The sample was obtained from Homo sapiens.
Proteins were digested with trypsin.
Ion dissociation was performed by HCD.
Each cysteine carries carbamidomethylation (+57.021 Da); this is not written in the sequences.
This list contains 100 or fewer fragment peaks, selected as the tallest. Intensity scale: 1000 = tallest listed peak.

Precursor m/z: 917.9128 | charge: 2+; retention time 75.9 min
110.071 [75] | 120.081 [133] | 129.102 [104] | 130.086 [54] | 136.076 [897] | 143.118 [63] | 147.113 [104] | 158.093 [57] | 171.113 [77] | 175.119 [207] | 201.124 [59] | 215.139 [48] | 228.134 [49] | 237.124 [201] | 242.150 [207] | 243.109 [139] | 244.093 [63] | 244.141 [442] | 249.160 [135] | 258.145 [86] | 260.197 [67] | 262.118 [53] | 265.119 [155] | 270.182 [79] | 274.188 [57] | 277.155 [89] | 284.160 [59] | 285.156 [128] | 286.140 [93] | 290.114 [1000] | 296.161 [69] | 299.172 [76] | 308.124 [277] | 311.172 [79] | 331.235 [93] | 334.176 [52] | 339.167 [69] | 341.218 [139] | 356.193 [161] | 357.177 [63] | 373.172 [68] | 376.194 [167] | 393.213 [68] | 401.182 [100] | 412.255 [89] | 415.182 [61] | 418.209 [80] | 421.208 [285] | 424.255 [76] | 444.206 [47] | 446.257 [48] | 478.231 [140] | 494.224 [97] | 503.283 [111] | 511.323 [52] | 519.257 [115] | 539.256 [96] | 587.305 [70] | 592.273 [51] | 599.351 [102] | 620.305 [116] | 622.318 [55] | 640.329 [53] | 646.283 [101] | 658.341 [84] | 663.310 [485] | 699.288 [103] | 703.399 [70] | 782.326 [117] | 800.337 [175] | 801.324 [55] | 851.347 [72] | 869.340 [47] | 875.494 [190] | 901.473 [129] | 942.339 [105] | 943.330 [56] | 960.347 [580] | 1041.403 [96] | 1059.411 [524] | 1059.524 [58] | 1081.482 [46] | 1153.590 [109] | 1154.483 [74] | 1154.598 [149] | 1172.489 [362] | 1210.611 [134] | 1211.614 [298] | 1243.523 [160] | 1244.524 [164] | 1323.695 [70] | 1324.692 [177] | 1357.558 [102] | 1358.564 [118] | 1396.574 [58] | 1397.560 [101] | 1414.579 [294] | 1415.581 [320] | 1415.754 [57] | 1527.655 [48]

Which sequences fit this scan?
(carb)-TYLGNALVCTCYGGSR
P(correct): 99%

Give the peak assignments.
136.076 [imm. Y] | 158.093 [y1-17] | 175.119 [y1] | 243.109 [int GNA] | 244.141 [y2-18] | 285.156 [int LGN] | 290.114 [b2-18] | 299.172 [int NAL] | 308.124 [b2] | 334.176 [int YLG] | 356.193 [int LGNA] | 376.194 [y4] | 393.213 [a3] | 421.208 [b3] | 478.231 [b4] | 539.256 [y5] | 592.273 [b5] | 646.283 [b6-17] | 663.310 [b6] | 699.288 [y6] | 782.326 [y7-18] | 800.337 [y7]

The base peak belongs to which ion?
Assignment for m/z 290.114: b2-18, i.e. the first 2 residues (TY), charge 1+ after loss of water.